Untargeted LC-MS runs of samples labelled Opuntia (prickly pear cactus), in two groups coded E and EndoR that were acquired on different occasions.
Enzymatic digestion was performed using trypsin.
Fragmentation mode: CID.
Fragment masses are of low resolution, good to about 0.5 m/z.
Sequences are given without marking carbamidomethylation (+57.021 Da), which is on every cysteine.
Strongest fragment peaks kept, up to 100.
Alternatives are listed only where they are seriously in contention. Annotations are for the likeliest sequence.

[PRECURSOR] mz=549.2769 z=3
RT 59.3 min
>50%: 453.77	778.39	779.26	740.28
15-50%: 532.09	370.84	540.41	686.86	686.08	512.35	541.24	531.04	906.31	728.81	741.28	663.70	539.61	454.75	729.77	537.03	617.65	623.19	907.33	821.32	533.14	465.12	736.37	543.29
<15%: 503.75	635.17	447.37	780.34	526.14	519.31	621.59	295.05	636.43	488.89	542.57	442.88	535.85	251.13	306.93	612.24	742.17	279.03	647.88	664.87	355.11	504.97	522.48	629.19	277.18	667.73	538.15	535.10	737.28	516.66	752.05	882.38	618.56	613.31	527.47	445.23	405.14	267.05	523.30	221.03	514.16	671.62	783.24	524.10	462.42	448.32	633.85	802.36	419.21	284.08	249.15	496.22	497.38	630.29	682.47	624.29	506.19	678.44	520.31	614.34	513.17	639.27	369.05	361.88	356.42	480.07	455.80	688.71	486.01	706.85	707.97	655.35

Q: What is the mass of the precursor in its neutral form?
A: From (m/z − 1.00728) × 3 we get 1644.809 Da.

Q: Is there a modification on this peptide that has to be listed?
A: Nope.

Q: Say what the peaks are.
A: 623.19 -> y5+, 906.31 -> y8+ +PGE, 453.77 -> y8++, 465.12 -> b4+, 612.24 -> b5+ +F, 740.28 -> b6+ +Q, 370.84 -> b6++, 419.21 -> b7++ +P, 512.35 -> b9++ +GE, 686.86 -> b12++ +AFM, 736.37 -> b13++ +V, 405.14 -> y3+ or y7++, 543.29 -> p-H2O+++, 624.29 -> y5+ 13C, 741.28 -> b6+ 13C, 907.33 -> y8+ 13C

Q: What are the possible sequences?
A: HVLDFQPGEAFMVR
Chance of being right: 99%